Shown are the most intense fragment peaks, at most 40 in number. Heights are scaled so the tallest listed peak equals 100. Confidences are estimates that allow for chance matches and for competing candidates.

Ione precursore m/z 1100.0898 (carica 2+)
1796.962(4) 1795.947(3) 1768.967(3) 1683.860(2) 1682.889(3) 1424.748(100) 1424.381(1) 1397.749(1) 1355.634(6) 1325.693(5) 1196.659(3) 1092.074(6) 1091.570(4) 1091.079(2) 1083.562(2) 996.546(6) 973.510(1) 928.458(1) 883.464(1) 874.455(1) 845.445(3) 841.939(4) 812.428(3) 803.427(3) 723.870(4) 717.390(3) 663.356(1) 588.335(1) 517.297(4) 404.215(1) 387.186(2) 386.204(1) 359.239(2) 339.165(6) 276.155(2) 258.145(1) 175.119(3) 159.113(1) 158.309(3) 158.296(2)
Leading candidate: RLEGQVEALSLEASQALQEK [near certain]
Mods: none | Chemical formula: C93H159N27O34 | Theoretical neutral mass: 2198.1543 Da | Error: +4.9 ppm | Intensity explained: 31% | Bond coverage: 11 of 19 | Precursor neutral mass: 2198.165 Da | Order taken from the database: R1-E7, S14-Q15, E19-K20
Labelled peaks:
1796.962(4) [b17 iso1] 1795.947(3) [b17] 1768.967(3) [none] 1683.860(2) [none] 1682.889(3) [b16] 1424.748(100) [none] 1424.381(1) [none] 1397.749(1) [none] 1355.634(6) [none] 1325.693(5) [b12] 1196.659(3) [b11] 1092.074(6) [prec-NH3++ iso1] 1091.570(4) [prec-NH3++] 1091.079(2) [prec-H2O++] 1083.562(2) [b10] 996.546(6) [b9] 973.510(1) [none] 928.458(1) [none] 883.464(1) [b8] 874.455(1) [y8] 845.445(3) [none] 841.939(4) [b16++] 812.428(3) [b7] 803.427(3) [y7] 723.870(4) [none] 717.390(3) [none] 663.356(1) [b12++] 588.335(1) [y5] 517.297(4) [y4] 404.215(1) [y3] 387.186(2) [y3-NH3] 386.204(1) [y3-H2O] 359.239(2) [none] 339.165(6) [none] 276.155(2) [y2] 258.145(1) [y2-H2O] 175.119(3) [none] 159.113(1) [none] 158.309(3) [none] 158.296(2) [none]

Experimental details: Organism of origin: Rattus norvegicus. The study asks how the activated GLP-1 receptor in pancreatic beta cells links to mitochondrial remodelling. Anti-FLAG co-immunoprecipitates from rat INS-1 832/3 cells stably expressing SNAP/FLAG-tagged human GLP-1R were analysed by label-free LC-MS/MS to define receptor interactors under vehicle versus brief agonist stimulation. Experimental condition: material: beta cell line (insulinoma cells); extract: anti-FLAG co-immunoprecipitate, on-bead tryptic digest. The digesting enzyme was trypsin. Instrument = Q Exactive; fragmentation = HCD.